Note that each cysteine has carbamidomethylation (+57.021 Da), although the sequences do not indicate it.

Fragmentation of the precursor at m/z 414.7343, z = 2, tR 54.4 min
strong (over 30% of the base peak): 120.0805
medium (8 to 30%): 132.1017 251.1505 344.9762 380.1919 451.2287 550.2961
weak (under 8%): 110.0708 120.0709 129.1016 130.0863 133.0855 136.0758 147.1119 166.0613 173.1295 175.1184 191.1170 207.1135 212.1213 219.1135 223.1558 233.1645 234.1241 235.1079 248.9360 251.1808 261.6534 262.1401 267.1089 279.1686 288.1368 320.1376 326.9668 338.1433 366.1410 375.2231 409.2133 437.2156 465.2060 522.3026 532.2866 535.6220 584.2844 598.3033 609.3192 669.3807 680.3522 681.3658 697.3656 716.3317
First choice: LHEAVFL
Match probability: 0.95
Chemical formula: C40H61N9O10; Theoretical neutral mass: 827.4541 Da; Backbone bonds with an ion: 5 of 6; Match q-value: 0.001; From protein: Aminoacylase-1 (ACY1, Q03154); Residues: 379-385; Organism: Homo sapiens; Order taken from the database: L1-H2
Annotation: 120.0805 (F immonium), 132.1017 (y_1), 550.2961 (b_5), 451.2287 (b_4), 251.1505 (b_2), 380.1919 (b_3), 110.0708 (H immonium), 522.3026 (a_5), 279.1686 (y_2), 437.2156 (int(HEAV)), 267.1089 (int(HE)), 338.1433 (int(HEA)), 697.3656 (b_6), 223.1558 (a_2), 532.2866 (b_5-H2O)

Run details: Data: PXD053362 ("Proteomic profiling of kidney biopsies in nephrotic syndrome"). The biological source of the sample is Homo sapiens. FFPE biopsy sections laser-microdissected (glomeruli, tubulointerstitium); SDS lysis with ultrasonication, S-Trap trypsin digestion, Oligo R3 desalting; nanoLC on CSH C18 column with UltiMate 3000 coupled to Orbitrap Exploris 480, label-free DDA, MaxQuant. Sample details: material: laser-microdissected kidney biopsy tissue (FFPE); clinical group: idiopathic nephrotic syndrome. Proteins were cut into peptides with trypsin. Instrument: Orbitrap Exploris 480 (fragmentation by HCD).